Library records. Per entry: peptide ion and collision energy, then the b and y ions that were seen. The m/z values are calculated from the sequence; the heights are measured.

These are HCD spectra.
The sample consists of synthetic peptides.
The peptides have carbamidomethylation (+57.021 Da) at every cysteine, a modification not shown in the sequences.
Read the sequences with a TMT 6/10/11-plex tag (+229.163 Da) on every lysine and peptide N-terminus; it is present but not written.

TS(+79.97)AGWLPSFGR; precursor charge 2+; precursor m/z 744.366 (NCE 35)
175.119 49 y1
232.140 16 y2
331.218 55 b1
379.209 9 y3
466.241 7 y4
498.216 19 b2
563.294 100 y5
626.275 11 b4
676.378 44 y6
812.354 27 b5
862.457 16 y7
919.478 40 y8
925.438 32 b6
990.516 60 y9

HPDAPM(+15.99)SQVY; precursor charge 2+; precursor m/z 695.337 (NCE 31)
182.081 7 y1
281.150 9 y2
367.229 38 b1
374.203 29 b5 2+
447.721 73 b6 2+
491.237 31 b7 2+
496.240 1 y4
555.266 65 b8 2+
579.309 40 b3
604.800 20 b9 2+
650.346 100 b4
740.328 5 y6
747.399 4 b5
811.365 1 y7
894.434 19 b6
981.466 10 b7
1023.445 2 y9
1109.525 12 b8

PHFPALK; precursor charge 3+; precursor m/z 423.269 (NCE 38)
232.645 21 b2 2+
306.179 9 b3 2+
327.223 4 b1
329.228 11 y4 2+
354.705 3 b4 2+
376.276 46 y1
390.224 2 b5 2+
464.282 100 b2
489.360 55 y2
560.397 48 y3
611.350 18 b3
657.450 30 y4

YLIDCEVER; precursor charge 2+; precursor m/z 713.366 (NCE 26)
175.119 50 y1
304.162 3 y2
393.234 33 b1
403.230 22 y3
506.318 25 b2
619.402 23 b3
692.303 100 y5
734.429 100 b4
807.330 15 y6
894.459 7 b5
920.414 18 y7
1023.502 38 b6
1033.498 30 y8
1122.570 21 b7
1251.613 31 b8